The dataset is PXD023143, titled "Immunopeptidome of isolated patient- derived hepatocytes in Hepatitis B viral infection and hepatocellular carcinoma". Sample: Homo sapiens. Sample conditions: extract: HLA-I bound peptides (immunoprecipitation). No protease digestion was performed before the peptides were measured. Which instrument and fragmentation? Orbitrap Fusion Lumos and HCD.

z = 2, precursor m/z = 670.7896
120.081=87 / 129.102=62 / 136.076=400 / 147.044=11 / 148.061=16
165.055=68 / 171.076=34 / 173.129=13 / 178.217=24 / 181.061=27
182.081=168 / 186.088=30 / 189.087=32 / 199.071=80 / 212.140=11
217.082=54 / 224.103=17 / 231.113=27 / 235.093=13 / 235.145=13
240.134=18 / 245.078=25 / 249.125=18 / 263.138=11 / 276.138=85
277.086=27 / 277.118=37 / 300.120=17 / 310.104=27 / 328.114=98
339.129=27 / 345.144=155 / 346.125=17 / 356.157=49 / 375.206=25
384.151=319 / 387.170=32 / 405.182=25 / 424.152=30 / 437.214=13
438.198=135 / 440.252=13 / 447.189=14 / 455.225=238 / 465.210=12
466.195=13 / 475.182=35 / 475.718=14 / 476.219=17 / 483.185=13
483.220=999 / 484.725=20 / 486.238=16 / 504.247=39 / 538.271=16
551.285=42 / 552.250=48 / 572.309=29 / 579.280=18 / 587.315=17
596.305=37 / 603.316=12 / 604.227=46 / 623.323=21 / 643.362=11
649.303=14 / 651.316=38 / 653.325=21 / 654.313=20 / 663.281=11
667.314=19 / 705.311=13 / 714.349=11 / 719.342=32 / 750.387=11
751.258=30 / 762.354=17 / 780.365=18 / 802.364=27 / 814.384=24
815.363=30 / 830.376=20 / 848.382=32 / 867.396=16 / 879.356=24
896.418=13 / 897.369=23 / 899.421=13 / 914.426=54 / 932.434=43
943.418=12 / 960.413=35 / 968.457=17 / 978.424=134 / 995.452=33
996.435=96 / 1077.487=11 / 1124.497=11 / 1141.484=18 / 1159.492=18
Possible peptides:
- ESEFEM(+15.99)KVYY | very strong, 99%
Chemical formula: C61H85N11O21S
Calculated mass: 1339.5642 Da
Mass error: +0.3 ppm
Intensity explained: 38%
Backbone bonds with an ion: 8 of 9
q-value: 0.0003
Residues whose order the peaks leave open: E1-S2
Peaks accounted for: y1 +Y 182.08, y2 +Y 345.14, y4 +KV 572.31, y5 +M(+15.99) 719.34, y6 +E 848.38, y7 +F 995.45, y8 +E 1124.50, b2 +ES 217.08, b3 +E 346.13, b7 897.37, b8 +V 996.44, b9 +Y 1159.49, y6-18 830.38, b2-18 199.07, b3-18 328.11, b4-18 475.18, b5-18 604.23, b6-18 751.26, b7-18 879.36, b8-64 932.43, b8-18 978.42, b9-18 1141.48, a2 189.09, int M(+15.99)KV 375.21, int EM(+15.99)K-18 387.17, int EM(+15.99)K 405.18, int FEM(+15.99) 424.15, int EM(+15.99)KV 504.25, int M(+15.99)KVY 538.27, int FEM(+15.99)K 552.25, imm. F 120.08, imm. Y 136.08